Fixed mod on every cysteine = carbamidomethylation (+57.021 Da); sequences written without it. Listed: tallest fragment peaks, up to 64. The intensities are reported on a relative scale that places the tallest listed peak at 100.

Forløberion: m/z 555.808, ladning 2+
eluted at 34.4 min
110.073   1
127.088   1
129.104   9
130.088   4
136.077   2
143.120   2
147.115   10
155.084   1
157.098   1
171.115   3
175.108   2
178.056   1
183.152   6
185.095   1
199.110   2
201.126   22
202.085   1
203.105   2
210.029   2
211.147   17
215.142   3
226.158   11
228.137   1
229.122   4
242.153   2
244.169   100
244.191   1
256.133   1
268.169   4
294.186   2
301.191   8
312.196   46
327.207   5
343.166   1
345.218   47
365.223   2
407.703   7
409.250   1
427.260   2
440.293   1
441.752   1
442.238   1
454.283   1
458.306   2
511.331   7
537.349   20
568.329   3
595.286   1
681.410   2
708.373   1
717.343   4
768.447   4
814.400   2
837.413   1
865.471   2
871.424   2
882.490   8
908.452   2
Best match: DINSLNGHLK
ID confidence: 0.90
Alternatives: none in contention
Intensity explained: 19% | Backbone bonds with an ion: 6 of 9 | Source protein: Small ribosomal subunit protein uS15 (rpsO, A0A1D2JQP6) | Species: Brochothrix thermosphacta | Cleavage: one end was not made by the enzyme | Stretches of unproven order: D1-I2, G7-L9
Fragment ions:
ion	m/z
Imm-H	110.073
y1-H2O	129.104
y1-NH3	130.088
y1	147.115
a2	201.126
b2	229.122
b3	343.166
y8^2+	441.752
y4	454.283
y5	568.329
y6	681.410
y7	768.447
y8-NH3	865.471
y8	882.490

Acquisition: Sample details: material: bacterial cells; medium: meat simulation medium; time: exponential growth phase. Proteins were cut into peptides with trypsin. Instrument and fragmentation method: Q Exactive HF-X, HCD.